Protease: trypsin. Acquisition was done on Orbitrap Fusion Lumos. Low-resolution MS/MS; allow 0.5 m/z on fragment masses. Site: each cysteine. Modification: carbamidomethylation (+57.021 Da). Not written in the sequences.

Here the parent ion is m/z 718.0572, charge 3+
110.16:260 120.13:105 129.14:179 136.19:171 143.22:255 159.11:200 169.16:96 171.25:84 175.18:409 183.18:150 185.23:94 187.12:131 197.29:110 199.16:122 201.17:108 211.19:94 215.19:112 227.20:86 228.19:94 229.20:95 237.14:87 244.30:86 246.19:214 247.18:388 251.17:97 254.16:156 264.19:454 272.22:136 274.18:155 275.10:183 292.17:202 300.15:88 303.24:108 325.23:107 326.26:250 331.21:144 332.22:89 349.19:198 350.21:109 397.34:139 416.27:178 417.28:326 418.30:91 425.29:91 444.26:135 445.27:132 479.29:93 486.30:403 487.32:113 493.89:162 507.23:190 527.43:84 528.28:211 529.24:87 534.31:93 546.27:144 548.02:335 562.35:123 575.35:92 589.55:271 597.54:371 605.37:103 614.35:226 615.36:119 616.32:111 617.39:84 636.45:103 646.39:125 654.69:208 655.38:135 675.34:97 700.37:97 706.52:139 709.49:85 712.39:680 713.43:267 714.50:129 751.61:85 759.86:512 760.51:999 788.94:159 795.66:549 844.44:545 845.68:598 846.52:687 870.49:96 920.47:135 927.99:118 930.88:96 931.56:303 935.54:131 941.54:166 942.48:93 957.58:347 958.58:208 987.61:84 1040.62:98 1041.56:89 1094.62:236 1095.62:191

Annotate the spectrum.
110.16 → imm(H)
136.19 → imm(Y)
175.18 → y(1)
264.19 → a(2)
275.10 → b(2)-NH3
292.17 → b(2)
349.19 → b(3)
444.26 → b(4)-H2O
486.30 → y(4)
487.32 → y(4) iso1
546.27 → b(5)-NH3
548.02 → y(9)++
597.54 → y(10)++
614.35 → y(5)
615.36 → y(5) iso1
712.39 → precursor-H2O+++
759.86 → y(13)++
795.66 → y(14)++
844.44 → y(7) or b(8)
845.68 → y(15)++
957.58 → y(8)
958.58 → y(8) iso1
1094.62 → y(9)
1095.62 → y(9) iso1

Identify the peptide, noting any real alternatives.
QYGITAPIDVHLMVKPVDR [0.99]

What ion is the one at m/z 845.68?
The m/z 845.68 peak is y(15)++, meaning the last 15 residues (TAPIDVHLMVKPVDR), charge 2+.